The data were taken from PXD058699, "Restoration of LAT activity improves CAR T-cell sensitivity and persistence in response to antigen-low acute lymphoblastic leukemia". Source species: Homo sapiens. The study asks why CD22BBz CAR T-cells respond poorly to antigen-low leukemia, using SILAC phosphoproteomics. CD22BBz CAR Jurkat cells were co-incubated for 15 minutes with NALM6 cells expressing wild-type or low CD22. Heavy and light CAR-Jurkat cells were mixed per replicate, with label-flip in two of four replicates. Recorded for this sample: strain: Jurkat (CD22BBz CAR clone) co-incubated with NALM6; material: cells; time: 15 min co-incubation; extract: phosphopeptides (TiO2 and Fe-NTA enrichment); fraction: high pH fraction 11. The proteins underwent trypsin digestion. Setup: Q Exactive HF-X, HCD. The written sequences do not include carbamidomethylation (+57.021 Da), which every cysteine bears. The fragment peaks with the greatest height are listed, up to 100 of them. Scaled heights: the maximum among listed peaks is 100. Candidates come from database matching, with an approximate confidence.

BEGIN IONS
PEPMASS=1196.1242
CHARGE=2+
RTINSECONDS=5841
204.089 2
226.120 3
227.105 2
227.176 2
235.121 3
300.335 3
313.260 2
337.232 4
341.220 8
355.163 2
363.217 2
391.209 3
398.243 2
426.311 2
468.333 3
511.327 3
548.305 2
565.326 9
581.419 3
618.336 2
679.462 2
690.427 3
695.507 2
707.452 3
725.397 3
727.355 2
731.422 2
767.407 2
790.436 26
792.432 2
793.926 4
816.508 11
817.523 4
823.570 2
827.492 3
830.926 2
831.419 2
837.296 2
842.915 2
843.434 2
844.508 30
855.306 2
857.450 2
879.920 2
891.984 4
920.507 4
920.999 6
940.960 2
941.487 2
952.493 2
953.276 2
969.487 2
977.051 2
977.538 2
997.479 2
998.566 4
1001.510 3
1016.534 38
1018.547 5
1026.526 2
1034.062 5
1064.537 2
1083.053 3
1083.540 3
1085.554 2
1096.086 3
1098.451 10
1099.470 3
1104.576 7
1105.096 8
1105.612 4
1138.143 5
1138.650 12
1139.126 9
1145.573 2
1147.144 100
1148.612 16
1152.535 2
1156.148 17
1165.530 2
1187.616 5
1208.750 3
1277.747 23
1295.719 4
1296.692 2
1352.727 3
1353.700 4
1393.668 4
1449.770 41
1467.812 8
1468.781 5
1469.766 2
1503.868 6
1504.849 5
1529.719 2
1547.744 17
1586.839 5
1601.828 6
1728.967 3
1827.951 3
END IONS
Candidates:
* IINLGPVHPGPLS[Phospho]PEPQPMGVR[Label:13C(6)], probability 0.99
PTMs: phosphorylation on S13 and a heavy SILAC label on R22 | Chemical formula: C98[13C]6H170N29O31PS | Intensity explained: 63% | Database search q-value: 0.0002 | Stretches of unproven order: P6-V7, P9-G10, P11-S13, P14-E15, P16-Q17, P18-M19, G20-R22
Identified fragments: 226.120 -> internal-PQ, 227.105 -> internal-PE, 227.176 -> b2, 235.121 -> internal-HP, 337.232 -> y3, 341.220 -> b3, 355.163 -> internal-EPQ, 391.209 -> internal-GPVH, 398.243 -> internal-INLG, 511.327 -> b5, 548.305 -> y5-NH3, 565.326 -> y5, 690.427 -> b7-NH3, 707.452 -> b7, 725.397 -> y14-H3PO4++, 790.436 -> y7, 793.926 -> y15-H3PO4++, 816.508 -> a8, 827.492 -> b8-NH3, 842.915 -> y15++, 844.508 -> b8, 891.984 -> y17-H3PO4++, 940.960 -> y17++, 969.487 -> y18++, 1016.534 -> y9, 1034.062 -> y20-H3PO4++, 1083.053 -> y20++, 1085.554 -> y10-H3PO4, 1147.144 -> parent-H3PO4++, 1165.530 -> y10-H2O, 1187.616 -> parent-NH3++, 1277.747 -> b13-H3PO4, 1352.727 -> y13-H3PO4, 1393.668 -> y12, 1449.770 -> y14-H3PO4, 1529.719 -> y14-H2O, 1547.744 -> y14, 1586.839 -> y15-H3PO4, 1601.828 -> b15, 1728.967 -> b17-H3PO4